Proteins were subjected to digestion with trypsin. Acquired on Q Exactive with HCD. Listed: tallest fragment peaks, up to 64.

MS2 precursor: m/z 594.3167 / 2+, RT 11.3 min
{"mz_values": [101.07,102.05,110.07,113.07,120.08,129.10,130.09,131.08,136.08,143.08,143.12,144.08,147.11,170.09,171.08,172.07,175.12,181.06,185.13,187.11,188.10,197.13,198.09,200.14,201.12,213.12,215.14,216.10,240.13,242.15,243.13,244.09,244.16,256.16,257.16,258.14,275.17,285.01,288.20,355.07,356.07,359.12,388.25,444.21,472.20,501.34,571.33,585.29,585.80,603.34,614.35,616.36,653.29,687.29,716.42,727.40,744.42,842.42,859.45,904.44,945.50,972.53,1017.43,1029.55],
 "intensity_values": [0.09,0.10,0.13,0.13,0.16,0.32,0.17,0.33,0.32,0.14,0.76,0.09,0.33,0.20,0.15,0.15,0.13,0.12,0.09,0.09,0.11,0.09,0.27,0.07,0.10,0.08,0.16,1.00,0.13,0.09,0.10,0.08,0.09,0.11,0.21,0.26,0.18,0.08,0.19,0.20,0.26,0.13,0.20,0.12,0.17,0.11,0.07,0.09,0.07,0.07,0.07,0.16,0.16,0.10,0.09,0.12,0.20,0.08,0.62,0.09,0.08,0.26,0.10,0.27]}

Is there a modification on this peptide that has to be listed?
Yes. Present: carbamidomethylation on the N-terminus.

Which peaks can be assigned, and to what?
147.11: y1
275.17: y2
388.25: y3
501.34: y4
616.36: y5
744.42: y6
859.45: y7
972.53: y8
1029.55: y9
216.10: b2
444.21: b4
687.29: b6
129.10: y1-18
130.09: y1-17
257.16: y2-18
258.14: y2-17
727.40: y6-17
842.42: y7-17
198.09: b2-18
131.08: a1
188.10: a2
585.80: precursor-17^2
242.15: LQ internal
244.09: DQ internal
359.12: DQD internal
472.20: IDQD internal
101.07: imm(Q)

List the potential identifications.
[Carbamidomethyl]-TGIDQDLLQK
Confidence: fairly high

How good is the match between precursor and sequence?
Calculated m/z: 594.3170; error: -0.4 ppm.

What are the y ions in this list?
y1, y2, y3, y4, y5, y6, y7, y8 and y9.

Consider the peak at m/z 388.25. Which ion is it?
The peak at m/z 388.25 belongs to y3, i.e. the last 3 residues (LQK), charge 1+.